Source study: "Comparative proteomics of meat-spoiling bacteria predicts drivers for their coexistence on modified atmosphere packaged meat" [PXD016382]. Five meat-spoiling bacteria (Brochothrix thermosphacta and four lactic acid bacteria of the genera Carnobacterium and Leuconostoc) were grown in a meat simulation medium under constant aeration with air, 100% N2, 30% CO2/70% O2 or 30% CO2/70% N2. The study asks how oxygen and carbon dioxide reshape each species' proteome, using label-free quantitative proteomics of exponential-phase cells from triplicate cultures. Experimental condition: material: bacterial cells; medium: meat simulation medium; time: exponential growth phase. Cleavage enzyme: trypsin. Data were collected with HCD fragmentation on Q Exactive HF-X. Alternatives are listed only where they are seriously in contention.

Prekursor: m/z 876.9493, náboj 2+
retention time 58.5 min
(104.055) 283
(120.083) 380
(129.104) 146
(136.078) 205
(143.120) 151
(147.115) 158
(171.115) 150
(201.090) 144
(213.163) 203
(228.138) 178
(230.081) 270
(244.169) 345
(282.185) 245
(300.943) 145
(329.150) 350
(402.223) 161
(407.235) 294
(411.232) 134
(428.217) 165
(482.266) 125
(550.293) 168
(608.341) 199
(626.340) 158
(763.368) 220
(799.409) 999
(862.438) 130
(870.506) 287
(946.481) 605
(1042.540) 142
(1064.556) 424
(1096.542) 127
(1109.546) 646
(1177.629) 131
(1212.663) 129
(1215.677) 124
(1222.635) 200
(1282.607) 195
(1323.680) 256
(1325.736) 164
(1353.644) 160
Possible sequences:
  GLMGATLYFPGYATYK 0.99
Mods: none | Mass error: +14.1 ppm | Intensity explained: 47% | Bond coverage: 9 of 15 | Neutral mass: 1751.884 Da | Order taken from the database: G1-L2, M3-A5, P10-Y12, T14-Y15
Peak identities:
Imm-M: 104.06
Imm-F: 120.08
y1-H2O: 129.10
Imm-Y: 136.08
a2: 143.12
y1: 147.12
b2: 171.12
y3: 411.23
y4: 482.27
b7-H2O: 626.34
y7: 799.41
y8: 946.48
y9: 1109.55
y10: 1222.64
y11: 1323.68